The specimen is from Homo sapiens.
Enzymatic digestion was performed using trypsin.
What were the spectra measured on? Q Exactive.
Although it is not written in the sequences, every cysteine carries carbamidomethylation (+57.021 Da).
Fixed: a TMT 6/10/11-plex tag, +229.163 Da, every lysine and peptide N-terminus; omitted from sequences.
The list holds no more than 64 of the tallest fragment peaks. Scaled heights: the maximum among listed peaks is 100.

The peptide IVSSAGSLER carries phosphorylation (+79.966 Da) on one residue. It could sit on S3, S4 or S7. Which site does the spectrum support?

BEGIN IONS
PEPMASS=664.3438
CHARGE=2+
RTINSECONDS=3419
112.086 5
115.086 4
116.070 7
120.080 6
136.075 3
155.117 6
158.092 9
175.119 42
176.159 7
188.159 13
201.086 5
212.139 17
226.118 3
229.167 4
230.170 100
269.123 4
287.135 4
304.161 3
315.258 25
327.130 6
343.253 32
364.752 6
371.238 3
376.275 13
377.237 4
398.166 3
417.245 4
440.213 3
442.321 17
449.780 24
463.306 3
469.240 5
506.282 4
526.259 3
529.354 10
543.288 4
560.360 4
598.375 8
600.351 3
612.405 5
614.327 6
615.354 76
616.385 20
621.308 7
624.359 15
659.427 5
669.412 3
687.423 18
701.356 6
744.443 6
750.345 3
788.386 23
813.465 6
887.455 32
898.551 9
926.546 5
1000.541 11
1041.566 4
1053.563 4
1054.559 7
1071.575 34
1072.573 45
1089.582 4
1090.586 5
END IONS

The modification must be on S7, not on S4, to fit b4 at 616.385, b5 at 687.423 and b6 at 744.443. Supporting ion data: b3 at 529.354, b4 at 616.385 and b5 at 687.423. Fit: S7, not S3. Modification site S7, peptide IVSSAGS[Phospho]LER.

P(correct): 0.99
Fragment annotation:
ion	m/z
y1 +R	175.119
y2 +E	304.161
y3 +L	417.245
b1 +I	343.253
b2 +V	442.321
b3 +S	529.354
b4 +S	616.385
b5 +A	687.423
b6 +G	744.443
y1-NH3	158.092
y2-NH3	287.135
y5-H3PO4	543.288
y6-H3PO4	614.327
y7-H3PO4	701.356
y8-H3PO4	788.386
y9-H3PO4	887.455
b4-H2O	598.375
b5-H2O	669.412
b7-H3PO4	813.465
b8-H3PO4	926.546
a1	315.258
a5	659.427
p-H3PO4 2+	615.354
Imm-R-NH3	112.086
intact tag	230.170